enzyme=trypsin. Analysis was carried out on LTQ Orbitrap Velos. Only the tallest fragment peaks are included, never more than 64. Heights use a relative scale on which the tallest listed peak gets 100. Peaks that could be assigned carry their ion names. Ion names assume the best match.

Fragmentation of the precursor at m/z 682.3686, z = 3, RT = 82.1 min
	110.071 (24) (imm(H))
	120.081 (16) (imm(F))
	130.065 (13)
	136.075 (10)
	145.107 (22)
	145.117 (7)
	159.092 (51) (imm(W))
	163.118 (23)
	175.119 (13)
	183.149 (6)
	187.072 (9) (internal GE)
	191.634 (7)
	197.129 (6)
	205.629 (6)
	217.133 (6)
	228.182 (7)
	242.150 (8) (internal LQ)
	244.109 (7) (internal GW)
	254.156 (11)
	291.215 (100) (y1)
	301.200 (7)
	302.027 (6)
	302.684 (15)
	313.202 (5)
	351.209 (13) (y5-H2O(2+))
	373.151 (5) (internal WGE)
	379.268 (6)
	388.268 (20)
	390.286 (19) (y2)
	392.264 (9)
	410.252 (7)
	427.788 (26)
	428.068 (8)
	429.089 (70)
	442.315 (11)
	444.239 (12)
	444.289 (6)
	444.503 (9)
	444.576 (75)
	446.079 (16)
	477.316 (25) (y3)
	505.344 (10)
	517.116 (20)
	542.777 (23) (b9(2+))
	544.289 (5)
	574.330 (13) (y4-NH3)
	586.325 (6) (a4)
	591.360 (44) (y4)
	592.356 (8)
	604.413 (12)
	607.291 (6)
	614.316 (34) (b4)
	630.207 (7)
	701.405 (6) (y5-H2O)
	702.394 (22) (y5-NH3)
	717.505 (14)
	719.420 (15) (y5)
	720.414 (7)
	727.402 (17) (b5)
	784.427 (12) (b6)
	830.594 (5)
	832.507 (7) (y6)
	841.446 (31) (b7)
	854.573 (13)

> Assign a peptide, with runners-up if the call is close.
[iTRAQ4plex]-HFNALGGWGELQNSVK[iTRAQ4plex]
ID confidence: 0.90

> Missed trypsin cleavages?
No missed cleavages.

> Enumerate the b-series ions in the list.
b4, b5, b6, b7 and b9.